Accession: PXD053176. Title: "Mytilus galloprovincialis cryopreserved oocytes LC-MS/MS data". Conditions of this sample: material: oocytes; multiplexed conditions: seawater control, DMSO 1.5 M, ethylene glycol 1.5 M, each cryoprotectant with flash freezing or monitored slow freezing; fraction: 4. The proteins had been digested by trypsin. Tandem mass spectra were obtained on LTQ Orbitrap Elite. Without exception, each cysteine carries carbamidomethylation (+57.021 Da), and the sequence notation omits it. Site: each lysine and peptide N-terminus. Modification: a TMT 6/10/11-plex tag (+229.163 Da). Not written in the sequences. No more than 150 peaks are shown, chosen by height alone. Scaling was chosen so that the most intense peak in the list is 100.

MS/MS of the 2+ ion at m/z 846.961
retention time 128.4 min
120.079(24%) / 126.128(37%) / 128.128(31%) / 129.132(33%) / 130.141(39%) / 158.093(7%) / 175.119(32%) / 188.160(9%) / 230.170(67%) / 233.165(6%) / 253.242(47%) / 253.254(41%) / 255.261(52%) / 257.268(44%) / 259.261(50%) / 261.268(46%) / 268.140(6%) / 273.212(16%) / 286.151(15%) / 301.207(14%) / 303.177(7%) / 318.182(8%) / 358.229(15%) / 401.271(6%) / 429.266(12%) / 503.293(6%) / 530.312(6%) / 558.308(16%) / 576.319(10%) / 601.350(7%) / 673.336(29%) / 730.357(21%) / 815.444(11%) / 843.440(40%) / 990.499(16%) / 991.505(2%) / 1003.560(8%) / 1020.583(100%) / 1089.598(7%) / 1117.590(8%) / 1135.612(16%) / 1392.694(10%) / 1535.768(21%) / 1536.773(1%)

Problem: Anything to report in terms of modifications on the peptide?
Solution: Yes, namely deamidation on N5.

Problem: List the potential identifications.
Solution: AGAEN[+0.9840]GLFLSSIQR
How sure: 0.99

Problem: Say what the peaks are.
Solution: immonium F = 120.079, tag reporter = 126.128, tag reporter = 128.128, tag reporter = 129.132, tag reporter = 130.141, y1-NH3 = 158.093, y1 = 175.119, cleaved tag = 230.170, a1 = 273.212, y2-NH3 = 286.151, b1 = 301.207, y2 = 303.177, internal GLF = 318.182, b2 = 358.229, a3 = 401.271, b3 = 429.266, y4 = 503.293, a4 = 530.312, b4 = 558.308, b5 = 673.336, b6 = 730.357, a7 = 815.444, b7 = 843.440, y9-NH3 = 1003.560, y9 = 1020.583, y10-H2O = 1117.590, y10 = 1135.612

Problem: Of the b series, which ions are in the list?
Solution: b1, b2, b3, b4, b5, b6 and b7.

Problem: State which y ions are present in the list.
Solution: y1, y2, y4, y9 and y10.

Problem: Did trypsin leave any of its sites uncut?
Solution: No, none.

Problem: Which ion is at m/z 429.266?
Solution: m/z 429.266, ion b3, the first 3 residues (AGA), charge 1+.